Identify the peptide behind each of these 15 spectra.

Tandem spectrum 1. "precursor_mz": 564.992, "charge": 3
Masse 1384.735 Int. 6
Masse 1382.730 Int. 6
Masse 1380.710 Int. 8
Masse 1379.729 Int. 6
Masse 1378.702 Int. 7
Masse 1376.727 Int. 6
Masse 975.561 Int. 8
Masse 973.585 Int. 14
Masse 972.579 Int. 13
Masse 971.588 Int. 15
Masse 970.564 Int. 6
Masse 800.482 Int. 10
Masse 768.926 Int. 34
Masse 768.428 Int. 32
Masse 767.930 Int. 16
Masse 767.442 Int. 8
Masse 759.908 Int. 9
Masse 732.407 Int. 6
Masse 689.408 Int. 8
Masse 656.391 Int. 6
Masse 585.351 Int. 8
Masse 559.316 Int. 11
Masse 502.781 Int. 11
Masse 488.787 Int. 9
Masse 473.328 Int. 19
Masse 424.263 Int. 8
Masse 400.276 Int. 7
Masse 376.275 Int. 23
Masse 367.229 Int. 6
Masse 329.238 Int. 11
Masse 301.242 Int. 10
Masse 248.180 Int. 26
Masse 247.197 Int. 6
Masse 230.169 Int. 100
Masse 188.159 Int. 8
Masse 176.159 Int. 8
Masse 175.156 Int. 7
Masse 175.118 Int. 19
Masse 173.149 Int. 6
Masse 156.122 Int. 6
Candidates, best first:
* [+229.1629]-K[+229.1629]C[+57.0215]QEANQK[+229.1629] (highly likely, 90%)
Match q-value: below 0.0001
Neutral mass: 1691.954 Da
Order not fixed by the main ion series: K1-E4, A5-Q7
Fragment matches: {"y1+": 376.275, "y4+": 689.408, "b4++": 502.781, "parent-NH3+++": 559.316, "intact tag": 230.169}

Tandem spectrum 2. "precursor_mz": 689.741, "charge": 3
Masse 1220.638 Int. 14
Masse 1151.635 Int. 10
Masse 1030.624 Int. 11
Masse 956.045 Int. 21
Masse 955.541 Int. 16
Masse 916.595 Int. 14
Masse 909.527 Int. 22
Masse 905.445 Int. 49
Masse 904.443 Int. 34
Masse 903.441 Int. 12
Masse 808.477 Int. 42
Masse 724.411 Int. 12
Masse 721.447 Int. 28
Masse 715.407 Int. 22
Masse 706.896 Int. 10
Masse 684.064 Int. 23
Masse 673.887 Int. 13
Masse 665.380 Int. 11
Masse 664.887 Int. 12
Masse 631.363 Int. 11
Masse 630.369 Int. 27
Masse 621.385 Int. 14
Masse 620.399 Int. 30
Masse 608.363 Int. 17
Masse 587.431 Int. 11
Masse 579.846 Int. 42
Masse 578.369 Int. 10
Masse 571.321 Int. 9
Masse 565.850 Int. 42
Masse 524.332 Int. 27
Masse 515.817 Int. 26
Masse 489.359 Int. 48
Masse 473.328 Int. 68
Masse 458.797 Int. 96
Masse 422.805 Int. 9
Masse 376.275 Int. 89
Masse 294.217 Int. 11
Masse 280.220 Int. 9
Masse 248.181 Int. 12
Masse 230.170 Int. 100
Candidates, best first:
* [+229.1629]-K[+229.1629]LTDNQTSTMIK[+229.1629] (almost certain, 99%)
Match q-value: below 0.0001
Neutral mass: 2066.201 Da
Order not fixed by the main ion series: L2-D4
Fragment matches: {"y1+": 376.275, "y2+": 489.359, "y3+": 620.399, "y4+": 721.447, "y5+": 808.477, "y6+": 909.527, "y8+": 1151.635, "b1+": 587.431, "b1++": 294.217, "b4++": 458.797, "b5+": 1030.624, "b5++": 515.817, "b6++": 579.846, "b7++": 630.369, "b8++": 673.887, "b9++": 724.411, "b8-H2O++": 664.887, "b8-NH3++": 665.380, "b9-H2O++": 715.407, "parent-NH3+++": 684.064, "intact tag": 230.170}

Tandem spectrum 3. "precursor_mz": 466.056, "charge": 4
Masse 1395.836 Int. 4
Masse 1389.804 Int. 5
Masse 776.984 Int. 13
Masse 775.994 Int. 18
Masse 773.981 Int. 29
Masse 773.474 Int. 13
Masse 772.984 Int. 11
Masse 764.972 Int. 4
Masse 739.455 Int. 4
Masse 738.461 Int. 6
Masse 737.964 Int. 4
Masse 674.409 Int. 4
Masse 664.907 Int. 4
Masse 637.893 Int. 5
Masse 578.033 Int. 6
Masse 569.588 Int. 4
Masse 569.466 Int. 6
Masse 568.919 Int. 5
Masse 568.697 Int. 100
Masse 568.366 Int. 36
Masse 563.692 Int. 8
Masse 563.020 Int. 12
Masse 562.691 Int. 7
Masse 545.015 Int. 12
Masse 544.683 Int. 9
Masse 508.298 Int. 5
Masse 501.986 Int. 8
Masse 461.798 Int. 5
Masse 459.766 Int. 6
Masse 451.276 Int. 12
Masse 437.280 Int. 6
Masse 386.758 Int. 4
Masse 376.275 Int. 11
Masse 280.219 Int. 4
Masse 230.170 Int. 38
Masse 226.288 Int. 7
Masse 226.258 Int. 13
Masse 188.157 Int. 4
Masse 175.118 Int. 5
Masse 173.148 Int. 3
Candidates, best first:
* [+229.1629]-K[+229.1629]GQENLK[+229.1629]K[+229.1629] (highly likely, 90%)
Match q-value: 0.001
Neutral mass: 1860.195 Da
Order not fixed by the main ion series: G2-Q3, L6-K7
Fragment matches: {"y1+": 376.275, "y7++": 637.893, "b3++": 386.758, "b4++": 451.276, "b5++": 508.298, "parent-NH3++++": 461.798, "intact tag": 230.170}

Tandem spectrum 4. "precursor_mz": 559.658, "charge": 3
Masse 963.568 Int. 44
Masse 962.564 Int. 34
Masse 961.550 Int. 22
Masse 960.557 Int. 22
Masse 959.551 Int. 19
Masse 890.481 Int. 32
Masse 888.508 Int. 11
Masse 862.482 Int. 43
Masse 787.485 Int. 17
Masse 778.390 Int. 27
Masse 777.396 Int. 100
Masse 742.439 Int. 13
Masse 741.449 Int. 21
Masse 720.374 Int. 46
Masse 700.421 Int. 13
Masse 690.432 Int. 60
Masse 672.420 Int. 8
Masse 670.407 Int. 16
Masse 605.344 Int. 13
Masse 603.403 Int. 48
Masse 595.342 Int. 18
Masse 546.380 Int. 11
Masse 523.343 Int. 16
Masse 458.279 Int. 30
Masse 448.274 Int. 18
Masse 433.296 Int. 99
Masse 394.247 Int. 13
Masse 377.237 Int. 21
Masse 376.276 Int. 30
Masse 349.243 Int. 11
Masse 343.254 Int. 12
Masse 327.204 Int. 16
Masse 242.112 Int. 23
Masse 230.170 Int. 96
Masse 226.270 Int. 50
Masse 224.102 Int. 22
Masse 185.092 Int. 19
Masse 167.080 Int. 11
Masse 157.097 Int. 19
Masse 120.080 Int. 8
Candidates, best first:
* [+229.1629]-LDFDGLPSGIGK[+229.1629] (almost certain, 99%)
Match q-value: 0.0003
Neutral mass: 1675.952 Da
Order not fixed by the main ion series: none
Fragment matches: {"y1+": 376.276, "y2+": 433.296, "y3+": 546.380, "y4+": 603.403, "y5+": 690.432, "y6+": 787.485, "y6++": 394.247, "b1+": 343.254, "b2+": 458.279, "b3+": 605.344, "b4+": 720.374, "b5+": 777.396, "b6+": 890.481, "y5-H2O+": 672.420, "a6+": 862.482, "internal PS-CO": 157.097, "internal PS-H2O": 167.080, "internal PS": 185.092, "internal PSG-H2O": 224.102, "internal PSG": 242.112, "imm F": 120.080, "intact tag": 230.170}

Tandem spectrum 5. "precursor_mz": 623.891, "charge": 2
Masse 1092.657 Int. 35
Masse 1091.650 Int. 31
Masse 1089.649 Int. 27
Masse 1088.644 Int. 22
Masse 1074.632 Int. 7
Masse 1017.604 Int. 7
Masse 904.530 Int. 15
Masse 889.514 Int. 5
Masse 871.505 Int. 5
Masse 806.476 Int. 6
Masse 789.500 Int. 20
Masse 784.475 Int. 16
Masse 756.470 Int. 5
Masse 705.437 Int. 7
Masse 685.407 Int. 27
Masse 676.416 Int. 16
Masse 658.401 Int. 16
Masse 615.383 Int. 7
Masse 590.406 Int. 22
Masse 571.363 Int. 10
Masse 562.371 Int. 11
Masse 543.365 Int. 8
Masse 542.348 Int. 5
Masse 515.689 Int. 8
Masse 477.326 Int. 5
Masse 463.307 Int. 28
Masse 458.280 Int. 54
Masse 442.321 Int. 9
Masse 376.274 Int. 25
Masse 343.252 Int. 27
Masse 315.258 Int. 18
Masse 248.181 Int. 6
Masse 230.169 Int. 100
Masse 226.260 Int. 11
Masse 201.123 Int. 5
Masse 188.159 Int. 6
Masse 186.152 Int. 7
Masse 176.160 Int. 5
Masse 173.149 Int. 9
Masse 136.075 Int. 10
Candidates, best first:
* [+229.1629]-LDINVSK[+229.1629] (almost certain, 99%)
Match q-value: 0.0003
Neutral mass: 1245.767 Da
Order not fixed by the main ion series: none
Fragment matches: {"y1+": 376.274, "y2+": 463.307, "y3+": 562.371, "y4+": 676.416, "y5+": 789.500, "y6+": 904.530, "b1+": 343.252, "b2+": 458.280, "b3+": 571.363, "b4+": 685.407, "b5+": 784.475, "b6+": 871.505, "y4-H2O+": 658.401, "a1+": 315.258, "a3+": 543.365, "parent-NH3++": 615.383, "intact tag": 230.169}

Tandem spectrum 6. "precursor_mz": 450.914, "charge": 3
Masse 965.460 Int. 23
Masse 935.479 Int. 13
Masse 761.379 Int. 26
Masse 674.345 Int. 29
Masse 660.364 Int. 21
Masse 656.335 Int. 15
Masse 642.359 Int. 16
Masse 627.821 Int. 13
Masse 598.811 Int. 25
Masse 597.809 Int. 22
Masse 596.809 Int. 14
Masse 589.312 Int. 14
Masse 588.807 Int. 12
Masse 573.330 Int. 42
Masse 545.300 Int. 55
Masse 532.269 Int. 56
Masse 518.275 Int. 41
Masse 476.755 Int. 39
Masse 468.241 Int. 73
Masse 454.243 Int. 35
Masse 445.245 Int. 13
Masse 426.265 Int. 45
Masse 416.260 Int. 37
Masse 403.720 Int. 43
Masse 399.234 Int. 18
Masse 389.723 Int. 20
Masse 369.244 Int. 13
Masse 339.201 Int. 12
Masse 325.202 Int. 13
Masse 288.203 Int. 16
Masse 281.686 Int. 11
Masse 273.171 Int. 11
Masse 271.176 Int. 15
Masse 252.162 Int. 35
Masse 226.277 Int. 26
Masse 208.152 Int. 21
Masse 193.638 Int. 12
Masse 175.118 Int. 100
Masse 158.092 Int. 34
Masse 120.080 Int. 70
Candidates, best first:
* [+229.1629]-RGFSEEQLR (almost certain, 99%)
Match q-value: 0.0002
Neutral mass: 1349.720 Da
Order not fixed by the main ion series: G2-F3
Fragment matches: {"y1+": 175.118, "y2+": 288.203, "y3+": 416.260, "y4+": 545.300, "y5+": 674.345, "y6+": 761.379, "y8+": 965.460, "b1++": 193.638, "b4++": 339.201, "b5++": 403.720, "b6+": 935.479, "b6++": 468.241, "b7++": 532.269, "b8++": 588.807, "y1-NH3+": 158.092, "y2-NH3+": 271.176, "y3-NH3+": 399.234, "y5-H2O+": 656.335, "b2-NH3+": 426.265, "b3-NH3+": 573.330, "b4-NH3+": 660.364, "parent-NH3+++": 445.245, "imm F": 120.080, "b8++ isotope": 589.312}

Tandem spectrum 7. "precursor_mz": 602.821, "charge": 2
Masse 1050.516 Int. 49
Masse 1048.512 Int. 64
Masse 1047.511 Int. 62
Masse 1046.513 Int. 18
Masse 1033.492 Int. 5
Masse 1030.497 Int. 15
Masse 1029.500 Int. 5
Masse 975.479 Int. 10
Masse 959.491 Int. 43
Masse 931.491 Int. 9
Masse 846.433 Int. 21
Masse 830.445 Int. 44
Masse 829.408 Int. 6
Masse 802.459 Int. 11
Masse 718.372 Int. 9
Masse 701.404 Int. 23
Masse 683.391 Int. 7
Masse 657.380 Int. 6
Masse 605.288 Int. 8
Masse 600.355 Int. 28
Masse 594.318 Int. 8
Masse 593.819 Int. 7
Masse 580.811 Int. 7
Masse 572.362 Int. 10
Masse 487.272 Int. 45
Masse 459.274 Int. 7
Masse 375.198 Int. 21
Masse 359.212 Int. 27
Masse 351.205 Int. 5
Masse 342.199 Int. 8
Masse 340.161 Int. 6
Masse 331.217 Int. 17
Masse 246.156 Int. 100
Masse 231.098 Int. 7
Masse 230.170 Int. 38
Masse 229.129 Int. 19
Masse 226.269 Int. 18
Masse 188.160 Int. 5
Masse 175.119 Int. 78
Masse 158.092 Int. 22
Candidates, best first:
* [+229.1629]-EQLTEEAR (almost certain, 99%)
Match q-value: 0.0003
Neutral mass: 1203.627 Da
Order not fixed by the main ion series: none
Fragment matches: {"y1+": 175.119, "y2+": 246.156, "y3+": 375.198, "y5+": 605.288, "y6+": 718.372, "y7+": 846.433, "b1+": 359.212, "b2+": 487.272, "b3+": 600.355, "b4+": 701.404, "b5+": 830.445, "b6+": 959.491, "y1-NH3+": 158.092, "y2-NH3+": 229.129, "y7-NH3+": 829.408, "b4-H2O+": 683.391, "a1+": 331.217, "a2+": 459.274, "a3+": 572.362, "a6+": 931.491, "parent-H2O++": 593.819, "internal TE": 231.098, "intact tag": 230.170, "parent-H2O++ isotope": 594.318}

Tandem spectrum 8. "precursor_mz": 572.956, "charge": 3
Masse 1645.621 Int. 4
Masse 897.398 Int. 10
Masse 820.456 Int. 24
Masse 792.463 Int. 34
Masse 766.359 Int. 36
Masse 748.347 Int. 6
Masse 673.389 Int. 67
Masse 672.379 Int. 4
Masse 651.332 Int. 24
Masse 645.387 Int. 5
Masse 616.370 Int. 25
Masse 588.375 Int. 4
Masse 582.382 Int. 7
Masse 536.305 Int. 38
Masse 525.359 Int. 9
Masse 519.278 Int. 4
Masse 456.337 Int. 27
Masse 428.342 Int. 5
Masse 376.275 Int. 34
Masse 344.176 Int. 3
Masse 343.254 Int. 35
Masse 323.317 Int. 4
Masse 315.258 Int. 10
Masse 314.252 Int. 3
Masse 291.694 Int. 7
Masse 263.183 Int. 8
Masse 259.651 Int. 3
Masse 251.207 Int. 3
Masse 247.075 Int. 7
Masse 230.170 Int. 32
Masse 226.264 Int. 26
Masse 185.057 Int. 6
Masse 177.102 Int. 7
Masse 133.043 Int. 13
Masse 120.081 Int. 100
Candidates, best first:
* [+229.1629]-LIC[+57.0215]GFMDDC[+57.0215]K[+229.1629] (almost certain, 99%)
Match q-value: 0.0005
Neutral mass: 1715.846 Da
Order not fixed by the main ion series: none
Fragment matches: {"y1+": 376.275, "y2+": 536.305, "y3+": 651.332, "y4+": 766.359, "y5+": 897.398, "b1+": 343.254, "b2+": 456.337, "b3+": 616.370, "b4+": 673.389, "b5+": 820.456, "y2-NH3+": 519.278, "y4-H2O+": 748.347, "a1+": 315.258, "a2+": 428.342, "a3+": 588.375, "a5+": 792.463, "internal MD": 247.075, "imm F": 120.081, "imm C(cam)": 133.043, "intact tag": 230.170}

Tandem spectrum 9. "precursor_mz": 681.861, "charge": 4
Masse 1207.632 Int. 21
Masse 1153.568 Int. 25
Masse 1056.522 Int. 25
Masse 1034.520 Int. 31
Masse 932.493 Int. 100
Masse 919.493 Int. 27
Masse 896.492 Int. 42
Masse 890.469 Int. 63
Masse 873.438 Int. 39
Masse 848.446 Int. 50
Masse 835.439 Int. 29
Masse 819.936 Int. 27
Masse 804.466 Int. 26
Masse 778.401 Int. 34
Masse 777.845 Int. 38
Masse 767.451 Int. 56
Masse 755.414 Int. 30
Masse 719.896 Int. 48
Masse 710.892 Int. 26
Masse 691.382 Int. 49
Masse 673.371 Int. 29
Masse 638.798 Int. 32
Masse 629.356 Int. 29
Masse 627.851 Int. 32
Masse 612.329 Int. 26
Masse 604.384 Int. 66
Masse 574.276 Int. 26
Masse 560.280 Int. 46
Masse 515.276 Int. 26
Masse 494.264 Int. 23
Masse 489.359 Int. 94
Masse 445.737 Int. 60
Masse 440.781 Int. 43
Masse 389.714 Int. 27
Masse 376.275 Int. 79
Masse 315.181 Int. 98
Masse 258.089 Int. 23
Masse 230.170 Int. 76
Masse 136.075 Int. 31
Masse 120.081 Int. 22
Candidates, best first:
* [+229.1629]-AADRLPNLSSPSAEGPPGPPSGPAPR (highly likely, 90%)
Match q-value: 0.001
Neutral mass: 2723.415 Da
Order not fixed by the main ion series: A1-S10, P11-S12, P19-R26
Fragment matches: {"y8++": 389.714, "y9+": 835.439, "y10+": 932.493, "y11++": 515.276, "b10++": 627.851, "b12++": 719.896, "b13++": 755.414, "b14++": 819.936, "b15++": 848.446, "b12-H2O++": 710.892, "intact tag": 230.170}

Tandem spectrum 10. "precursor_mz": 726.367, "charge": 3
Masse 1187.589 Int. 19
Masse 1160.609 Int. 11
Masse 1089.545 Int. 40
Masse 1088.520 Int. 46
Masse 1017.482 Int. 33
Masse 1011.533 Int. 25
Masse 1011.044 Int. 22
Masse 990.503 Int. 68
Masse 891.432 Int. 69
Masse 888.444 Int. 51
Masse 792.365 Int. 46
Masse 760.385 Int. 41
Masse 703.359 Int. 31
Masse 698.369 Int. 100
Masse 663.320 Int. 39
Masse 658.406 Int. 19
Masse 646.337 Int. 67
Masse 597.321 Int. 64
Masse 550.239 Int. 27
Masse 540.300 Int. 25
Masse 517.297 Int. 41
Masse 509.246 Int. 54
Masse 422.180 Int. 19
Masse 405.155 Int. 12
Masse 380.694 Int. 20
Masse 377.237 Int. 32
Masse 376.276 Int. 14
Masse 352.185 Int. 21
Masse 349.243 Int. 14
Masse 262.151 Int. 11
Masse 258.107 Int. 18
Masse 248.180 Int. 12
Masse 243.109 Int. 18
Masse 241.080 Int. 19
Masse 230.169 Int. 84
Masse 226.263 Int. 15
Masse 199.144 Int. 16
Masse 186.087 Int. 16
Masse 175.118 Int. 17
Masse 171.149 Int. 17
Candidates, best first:
* [+229.1629]-VGMEGGQEAVVVELQC[+57.0215]SR (almost certain, 99%)
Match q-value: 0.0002
Neutral mass: 2176.079 Da
Order not fixed by the main ion series: V1-M3
Fragment matches: {"y1+": 175.118, "y2+": 262.151, "y3+": 422.180, "y4+": 550.239, "y5+": 663.320, "y6+": 792.365, "y7+": 891.432, "y8+": 990.503, "y10+": 1160.609, "b3+": 517.297, "b4+": 646.337, "b5+": 703.359, "b6+": 760.385, "b7+": 888.444, "b8+": 1017.482, "b9+": 1088.520, "b10+": 1187.589, "y3-NH3+": 405.155, "internal VV-CO": 171.149, "internal GQ": 186.087, "internal VV": 199.144, "internal GGQ": 243.109, "internal QE": 258.107, "intact tag": 230.169}

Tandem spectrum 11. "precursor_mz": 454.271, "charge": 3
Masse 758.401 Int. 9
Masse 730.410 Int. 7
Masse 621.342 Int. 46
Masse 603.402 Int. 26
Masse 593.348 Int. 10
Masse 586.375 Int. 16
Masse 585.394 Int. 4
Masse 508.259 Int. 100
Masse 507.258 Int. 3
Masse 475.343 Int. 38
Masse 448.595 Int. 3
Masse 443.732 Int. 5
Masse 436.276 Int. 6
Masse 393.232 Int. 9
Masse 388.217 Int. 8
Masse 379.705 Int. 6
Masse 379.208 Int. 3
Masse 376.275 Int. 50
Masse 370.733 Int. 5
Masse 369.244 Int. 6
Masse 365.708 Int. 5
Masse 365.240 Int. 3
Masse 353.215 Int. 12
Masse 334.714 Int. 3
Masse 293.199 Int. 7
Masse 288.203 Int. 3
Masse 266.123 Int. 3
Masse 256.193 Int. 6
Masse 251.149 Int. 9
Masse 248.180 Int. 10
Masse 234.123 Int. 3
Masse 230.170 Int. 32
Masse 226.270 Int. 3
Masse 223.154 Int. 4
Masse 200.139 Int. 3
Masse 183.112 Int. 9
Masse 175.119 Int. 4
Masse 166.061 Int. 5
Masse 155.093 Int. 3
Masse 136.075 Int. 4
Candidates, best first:
* [+229.1629]-YDLHQVK[+229.1629] (almost certain, 99%)
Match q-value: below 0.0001
Neutral mass: 1359.791 Da
Order not fixed by the main ion series: none
Fragment matches: {"y1+": 376.275, "y2+": 475.343, "y3+": 603.402, "y4++": 370.733, "b1+": 393.232, "b2+": 508.259, "b3+": 621.342, "b4+": 758.401, "b4++": 379.705, "b5++": 443.732, "y3-H2O+": 585.394, "y3-NH3+": 586.375, "a1+": 365.240, "a3+": 593.348, "a4+": 730.410, "parent-NH3+++": 448.595, "internal LH-CO": 223.154, "internal LH": 251.149, "internal HQ": 266.123, "internal LHQ": 379.208, "imm Y": 136.075, "intact tag": 230.170}

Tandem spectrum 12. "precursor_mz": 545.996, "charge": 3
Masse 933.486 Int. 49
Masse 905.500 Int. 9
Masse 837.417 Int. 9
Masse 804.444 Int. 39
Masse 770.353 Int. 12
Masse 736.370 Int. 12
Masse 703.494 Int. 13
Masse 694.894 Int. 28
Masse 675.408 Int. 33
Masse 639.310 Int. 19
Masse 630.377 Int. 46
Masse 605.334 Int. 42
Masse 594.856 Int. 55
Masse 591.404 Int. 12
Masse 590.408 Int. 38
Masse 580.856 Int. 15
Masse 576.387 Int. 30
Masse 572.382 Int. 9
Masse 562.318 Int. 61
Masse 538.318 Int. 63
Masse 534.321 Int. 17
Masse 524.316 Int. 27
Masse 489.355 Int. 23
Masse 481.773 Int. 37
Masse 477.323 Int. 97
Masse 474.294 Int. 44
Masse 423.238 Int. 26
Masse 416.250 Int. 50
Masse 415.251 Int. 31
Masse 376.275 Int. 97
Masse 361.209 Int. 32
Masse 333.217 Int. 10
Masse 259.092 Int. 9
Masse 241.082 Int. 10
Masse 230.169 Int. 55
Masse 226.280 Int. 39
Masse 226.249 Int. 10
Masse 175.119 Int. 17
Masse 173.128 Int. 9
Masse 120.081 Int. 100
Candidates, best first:
* [+229.1629]-GQFIEELITK[+229.1629] (almost certain, 99%)
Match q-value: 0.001
Neutral mass: 1634.966 Da
Order not fixed by the main ion series: G1-Q2
Fragment matches: {"y1+": 376.275, "y2+": 477.323, "y3+": 590.408, "y4+": 703.494, "b2+": 415.251, "b3+": 562.318, "b4+": 675.408, "b5+": 804.444, "b6+": 933.486, "a3+": 534.321, "internal EE-H2O": 241.082, "internal EE": 259.092, "imm F": 120.081, "intact tag": 230.169}

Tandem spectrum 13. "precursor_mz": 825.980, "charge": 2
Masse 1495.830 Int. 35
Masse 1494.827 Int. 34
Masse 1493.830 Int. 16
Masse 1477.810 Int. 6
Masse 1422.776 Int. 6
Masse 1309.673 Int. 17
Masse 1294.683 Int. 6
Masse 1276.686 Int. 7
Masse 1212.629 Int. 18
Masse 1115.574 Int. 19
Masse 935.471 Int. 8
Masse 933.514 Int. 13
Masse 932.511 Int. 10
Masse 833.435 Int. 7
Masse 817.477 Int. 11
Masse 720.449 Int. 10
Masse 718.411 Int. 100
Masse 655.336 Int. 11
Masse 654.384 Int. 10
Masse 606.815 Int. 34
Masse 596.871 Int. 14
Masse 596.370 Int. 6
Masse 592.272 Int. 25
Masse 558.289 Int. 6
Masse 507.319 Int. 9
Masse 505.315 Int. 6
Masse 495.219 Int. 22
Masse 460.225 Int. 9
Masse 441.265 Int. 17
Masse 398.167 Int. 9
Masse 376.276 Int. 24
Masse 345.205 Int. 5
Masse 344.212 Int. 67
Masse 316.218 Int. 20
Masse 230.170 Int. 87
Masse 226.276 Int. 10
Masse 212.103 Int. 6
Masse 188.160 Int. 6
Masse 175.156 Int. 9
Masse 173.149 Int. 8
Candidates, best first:
* [+229.1629]-DDK[+229.1629]DTIEK[+229.1629] (highly likely, 90%)
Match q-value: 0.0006
Neutral mass: 1649.945 Da
Order not fixed by the main ion series: D1-D2, T5-I6
Fragment matches: {"y1+": 376.276, "y2+": 505.315, "y6++": 596.370, "b2+": 460.225, "b3+": 817.477, "b4+": 932.511, "intact tag": 230.170}

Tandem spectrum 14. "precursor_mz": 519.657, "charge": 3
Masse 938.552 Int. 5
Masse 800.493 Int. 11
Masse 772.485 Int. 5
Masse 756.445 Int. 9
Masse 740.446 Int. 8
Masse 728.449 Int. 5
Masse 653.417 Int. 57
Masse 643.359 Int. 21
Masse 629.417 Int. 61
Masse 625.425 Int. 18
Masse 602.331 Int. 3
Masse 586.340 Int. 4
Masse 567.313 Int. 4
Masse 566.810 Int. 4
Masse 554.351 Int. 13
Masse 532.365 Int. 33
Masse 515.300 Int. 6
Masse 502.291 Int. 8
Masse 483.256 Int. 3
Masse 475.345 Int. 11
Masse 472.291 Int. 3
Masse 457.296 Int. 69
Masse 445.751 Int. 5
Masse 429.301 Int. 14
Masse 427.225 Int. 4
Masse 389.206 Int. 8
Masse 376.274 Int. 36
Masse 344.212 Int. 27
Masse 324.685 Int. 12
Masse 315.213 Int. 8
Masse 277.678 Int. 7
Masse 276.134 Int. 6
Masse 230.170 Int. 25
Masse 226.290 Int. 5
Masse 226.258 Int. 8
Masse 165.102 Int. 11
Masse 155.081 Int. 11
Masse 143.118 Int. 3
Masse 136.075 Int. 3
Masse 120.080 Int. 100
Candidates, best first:
* [+229.1629]-NLPVFQPGVK[+229.1629] (almost certain, 99%)
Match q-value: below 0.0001
Neutral mass: 1555.949 Da
Order not fixed by the main ion series: none
Fragment matches: {"y1+": 376.274, "y2+": 475.345, "y3+": 532.365, "y4+": 629.417, "y4++": 315.213, "b1+": 344.212, "b2+": 457.296, "b3+": 554.351, "b4+": 653.417, "b5+": 800.493, "y5-NH3+": 740.446, "a2+": 429.301, "a4+": 625.425, "a5+": 772.485, "internal PG": 155.081, "internal FQ": 276.134, "imm F": 120.080, "intact tag": 230.170}

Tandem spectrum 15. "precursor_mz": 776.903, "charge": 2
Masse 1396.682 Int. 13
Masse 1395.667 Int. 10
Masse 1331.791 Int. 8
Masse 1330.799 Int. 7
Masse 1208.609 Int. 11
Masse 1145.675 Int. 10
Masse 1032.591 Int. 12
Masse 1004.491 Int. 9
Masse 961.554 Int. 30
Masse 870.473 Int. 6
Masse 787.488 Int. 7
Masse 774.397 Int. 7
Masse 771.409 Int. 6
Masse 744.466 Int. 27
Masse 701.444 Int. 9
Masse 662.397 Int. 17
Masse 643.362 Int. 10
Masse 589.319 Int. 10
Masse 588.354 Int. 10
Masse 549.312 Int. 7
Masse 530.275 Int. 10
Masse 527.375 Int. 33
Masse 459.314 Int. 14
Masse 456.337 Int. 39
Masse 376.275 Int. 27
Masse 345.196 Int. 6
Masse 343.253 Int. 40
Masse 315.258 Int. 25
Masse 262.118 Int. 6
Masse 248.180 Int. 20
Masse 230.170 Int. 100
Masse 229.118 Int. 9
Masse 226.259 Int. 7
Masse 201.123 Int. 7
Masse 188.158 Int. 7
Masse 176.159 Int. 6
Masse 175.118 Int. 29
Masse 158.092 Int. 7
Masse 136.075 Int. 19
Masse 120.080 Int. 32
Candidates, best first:
* [+229.1629]-DGQLMTELFNR (almost certain, 99%)
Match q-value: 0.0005
Neutral mass: 1551.791 Da
Order not fixed by the main ion series: G2-Q3, T6-E7, L8-N10
Fragment matches: {"y1+": 175.118, "y4+": 549.312, "y10+": 1208.609, "b1+": 345.196, "b3+": 530.275, "b4+": 643.362, "b5+": 774.397, "b7+": 1004.491, "y1-NH3+": 158.092, "imm F": 120.080, "intact tag": 230.170}

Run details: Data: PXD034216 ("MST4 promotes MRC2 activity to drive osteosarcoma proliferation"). The sample is from Homo sapiens. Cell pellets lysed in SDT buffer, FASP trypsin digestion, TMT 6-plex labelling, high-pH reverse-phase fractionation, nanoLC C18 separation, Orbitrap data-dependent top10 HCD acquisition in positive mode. Sample details: strain: SaOS-2; material: osteosarcoma cells; tmt mix: MST4 overexpression and empty vector control, three replicates each. Enzymatic digestion was performed using trypsin. Data were collected with HCD fragmentation on Orbitrap Fusion.